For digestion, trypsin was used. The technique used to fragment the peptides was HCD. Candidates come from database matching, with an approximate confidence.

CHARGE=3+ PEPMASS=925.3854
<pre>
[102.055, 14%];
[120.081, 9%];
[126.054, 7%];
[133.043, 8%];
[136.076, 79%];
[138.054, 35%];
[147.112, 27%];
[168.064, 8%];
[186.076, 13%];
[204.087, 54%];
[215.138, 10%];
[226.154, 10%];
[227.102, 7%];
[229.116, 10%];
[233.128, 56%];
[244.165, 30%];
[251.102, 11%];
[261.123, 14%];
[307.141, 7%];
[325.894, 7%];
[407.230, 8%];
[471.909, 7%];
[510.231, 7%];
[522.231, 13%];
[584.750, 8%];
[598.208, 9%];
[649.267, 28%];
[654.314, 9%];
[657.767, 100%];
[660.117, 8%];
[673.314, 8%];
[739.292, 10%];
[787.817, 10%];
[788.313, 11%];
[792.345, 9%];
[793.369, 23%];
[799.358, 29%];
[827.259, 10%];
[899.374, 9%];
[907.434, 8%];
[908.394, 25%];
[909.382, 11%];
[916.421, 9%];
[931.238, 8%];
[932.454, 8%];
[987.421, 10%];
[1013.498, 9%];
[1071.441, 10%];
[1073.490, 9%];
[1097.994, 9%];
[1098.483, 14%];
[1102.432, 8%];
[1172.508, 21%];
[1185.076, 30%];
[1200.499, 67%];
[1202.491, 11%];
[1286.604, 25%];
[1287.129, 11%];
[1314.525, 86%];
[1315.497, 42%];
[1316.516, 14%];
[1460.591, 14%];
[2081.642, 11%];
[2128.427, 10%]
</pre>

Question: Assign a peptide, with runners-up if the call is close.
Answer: {"YNMRVEDYEPYPDDGMGYGDYPK": 0.99}

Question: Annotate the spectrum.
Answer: 657.767 [y12++] | 1314.525 [y12] | 136.076 [immonium Y] | 1200.499 [b9] | 233.128 [int. PY-CO] | 244.165 [y2] | 799.358 [y7] | 649.267 [b10++] | 147.112 [y1] | 908.394 [b7] | 793.369 [b6] | 1460.591 [b11] | 102.055 [immonium E] | 261.123 [int. PY] | 788.313 [y14++ iso1] | 1071.441 [b8] | 226.154 [y2-H2O] | 787.817 [y14++] | 229.116 [int. VE] | 987.421 [y9] | 739.292 [y13++] | 1102.432 [y10] | 407.230 [y3] | 227.102 [int. EP]

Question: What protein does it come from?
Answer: NADH dehydrogenase [ubiquinone] 1 beta subcomplex subunit 8, mitochondrial (NDUFB8, O95169), residues 55 to 77.

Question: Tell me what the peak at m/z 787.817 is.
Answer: m/z 787.817 = y14++; the last 14 residues (PYPDDGMGYGDYPK), charge 2+.